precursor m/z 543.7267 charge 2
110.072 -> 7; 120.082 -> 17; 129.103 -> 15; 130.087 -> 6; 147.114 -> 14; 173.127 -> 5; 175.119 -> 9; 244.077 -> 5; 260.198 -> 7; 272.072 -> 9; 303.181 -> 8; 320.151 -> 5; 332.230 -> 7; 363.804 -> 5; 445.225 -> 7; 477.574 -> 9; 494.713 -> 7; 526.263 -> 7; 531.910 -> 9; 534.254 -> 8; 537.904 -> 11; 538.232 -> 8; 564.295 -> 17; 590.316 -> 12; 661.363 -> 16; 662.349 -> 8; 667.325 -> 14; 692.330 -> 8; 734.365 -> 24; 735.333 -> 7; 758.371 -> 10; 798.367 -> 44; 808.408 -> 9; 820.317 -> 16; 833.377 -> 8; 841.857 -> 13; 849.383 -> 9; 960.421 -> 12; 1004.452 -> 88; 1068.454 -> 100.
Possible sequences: {"QC[+57.0215]SM[+15.9949]NFQR": "98%"}
Modified residues: carbamidomethylation on C2 and oxidation on M4; Monoisotopic mass: 1085.4382 Da; Intensity explained: 17%; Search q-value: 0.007; Source protein: Stress-induced-phosphoprotein 1 (Stip1, Q9VPN5); Position in protein: 420-427; Observed mass: 1085.439 Da
Fragment assignments:
175.12  y1
303.18  y2
564.30  y4
798.37  y6
272.07  b2-17
120.08  Imm-F

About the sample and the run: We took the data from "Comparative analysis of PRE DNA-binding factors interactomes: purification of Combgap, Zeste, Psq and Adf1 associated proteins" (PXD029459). Species: Drosophila melanogaster. Enzymatic digestion was performed using trypsin. MS used: Orbitrap Fusion Lumos.